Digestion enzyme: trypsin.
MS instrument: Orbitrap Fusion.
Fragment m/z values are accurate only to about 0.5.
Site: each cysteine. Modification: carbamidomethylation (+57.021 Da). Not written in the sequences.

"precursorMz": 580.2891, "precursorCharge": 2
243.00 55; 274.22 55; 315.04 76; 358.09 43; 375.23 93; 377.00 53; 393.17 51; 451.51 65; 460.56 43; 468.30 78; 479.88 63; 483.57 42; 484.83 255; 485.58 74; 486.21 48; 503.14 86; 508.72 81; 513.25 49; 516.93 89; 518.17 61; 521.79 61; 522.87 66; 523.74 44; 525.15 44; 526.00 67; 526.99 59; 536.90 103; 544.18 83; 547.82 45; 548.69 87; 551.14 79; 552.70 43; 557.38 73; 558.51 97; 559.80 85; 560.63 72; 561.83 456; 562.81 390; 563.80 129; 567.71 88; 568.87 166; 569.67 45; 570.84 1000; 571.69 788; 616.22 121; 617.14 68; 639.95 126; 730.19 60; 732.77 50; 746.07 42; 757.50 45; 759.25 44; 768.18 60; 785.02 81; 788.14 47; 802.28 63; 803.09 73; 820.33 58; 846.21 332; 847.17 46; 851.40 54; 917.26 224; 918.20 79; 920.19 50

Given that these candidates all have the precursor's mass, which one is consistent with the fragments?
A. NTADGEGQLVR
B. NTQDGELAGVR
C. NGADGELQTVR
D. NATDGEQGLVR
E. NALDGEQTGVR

C
The b and y ion matches total 2 for A, 2 for B, 11 for C, 2 for D and 4 for E.

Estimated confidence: 0.99
Ions assigned: 274.22 y2; 375.23 y3; 503.14 y4; 616.22 y5; 802.28 y7; 917.26 y8; 243.00 b3; 544.18 b6; 785.02 b8; 526.00 b6-H2O; 768.18 b8-NH3; 570.84 precursor-H2O²⁺; 918.20 y8 isotope